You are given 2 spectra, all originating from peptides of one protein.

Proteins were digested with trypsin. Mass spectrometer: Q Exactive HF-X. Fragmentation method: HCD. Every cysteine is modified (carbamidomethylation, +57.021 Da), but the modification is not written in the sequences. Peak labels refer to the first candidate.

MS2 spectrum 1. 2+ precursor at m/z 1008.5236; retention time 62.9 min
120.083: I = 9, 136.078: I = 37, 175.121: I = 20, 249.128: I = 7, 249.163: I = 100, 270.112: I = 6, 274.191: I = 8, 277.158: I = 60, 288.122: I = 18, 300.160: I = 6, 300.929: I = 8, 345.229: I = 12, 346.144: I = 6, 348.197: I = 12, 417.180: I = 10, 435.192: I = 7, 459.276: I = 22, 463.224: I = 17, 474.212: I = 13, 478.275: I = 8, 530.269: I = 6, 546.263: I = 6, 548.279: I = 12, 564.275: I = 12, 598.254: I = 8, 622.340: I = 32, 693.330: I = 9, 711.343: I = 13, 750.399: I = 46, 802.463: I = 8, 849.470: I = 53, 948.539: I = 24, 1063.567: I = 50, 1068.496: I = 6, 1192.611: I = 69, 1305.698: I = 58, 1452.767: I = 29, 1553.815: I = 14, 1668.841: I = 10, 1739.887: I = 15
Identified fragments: y1 +R = 175.121; y2 +V = 274.191; y3 +A = 345.229; y4 +N = 459.276; y5 +Y = 622.340; y6 +Q = 750.399; y7 +V = 849.470; y8 +V = 948.539; y9 +D = 1063.567; y10 +E = 1192.611; y11 +L = 1305.698; y12 +F = 1452.767; y13 +T = 1553.815; y14 +D = 1668.841; y15 +A = 1739.887; b2 +YI = 277.158; b3 +A = 348.197; b4 +D = 463.224; b5 +T = 564.275; b6 +F = 711.343; b9 +LED = 1068.496; b5-18 = 546.263; b6-18 = 693.330; a2 = 249.163; internal TF = 249.128; internal ADT-18 = 270.112; internal ADT = 288.122; internal IAD = 300.160; internal ADTF = 435.192; Imm-F = 120.083; Imm-Y = 136.078
Top candidate: YIADTFLEDVVQYNAVR
Confidence: near certain

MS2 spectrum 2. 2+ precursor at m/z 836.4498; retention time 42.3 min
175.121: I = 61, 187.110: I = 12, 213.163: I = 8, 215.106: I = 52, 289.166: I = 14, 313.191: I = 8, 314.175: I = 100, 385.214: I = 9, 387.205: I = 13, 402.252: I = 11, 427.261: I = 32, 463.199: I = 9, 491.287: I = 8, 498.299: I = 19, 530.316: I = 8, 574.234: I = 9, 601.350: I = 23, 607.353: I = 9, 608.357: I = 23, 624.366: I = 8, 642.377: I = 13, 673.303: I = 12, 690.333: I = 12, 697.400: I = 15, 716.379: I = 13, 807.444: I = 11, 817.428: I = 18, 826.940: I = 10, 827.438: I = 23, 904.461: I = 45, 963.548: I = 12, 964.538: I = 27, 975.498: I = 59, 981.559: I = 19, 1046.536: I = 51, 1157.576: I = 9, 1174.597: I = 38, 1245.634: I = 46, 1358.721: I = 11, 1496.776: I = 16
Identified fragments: y1 +R = 175.121; y2 +N = 289.166; y3 +I = 402.252; y4 +Q = 530.316; y5 +A = 601.350; y6 +D = 716.379; y7 +T = 817.428; y8 +S = 904.461; y9 +A = 975.498; y10 +A = 1046.536; y11 +Q = 1174.597; y12 +A = 1245.634; y13 +I = 1358.721; b2 +DV = 215.106; b3 +V = 314.175; b4 +I = 427.261; b5 +A = 498.299; b7 +QA = 697.400; y11-17 = 1157.576; a2 = 187.110; precursor-18^2 = 827.438; internal VI = 213.163; internal IAQ = 313.191
Top candidate: DVVIAQAASTDAQINR
Confidence: near certain

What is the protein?
Purine nucleoside phosphorylase DeoD-type (deoD, A0A1D2K8X1, Brochothrix thermosphacta).

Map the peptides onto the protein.
YIADTFLEDVVQYNAVR (27-43), DVVIAQAASTDAQINR (102-117).

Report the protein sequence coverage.
The sequence coverage is 33 of 235 residues, equal to 14%.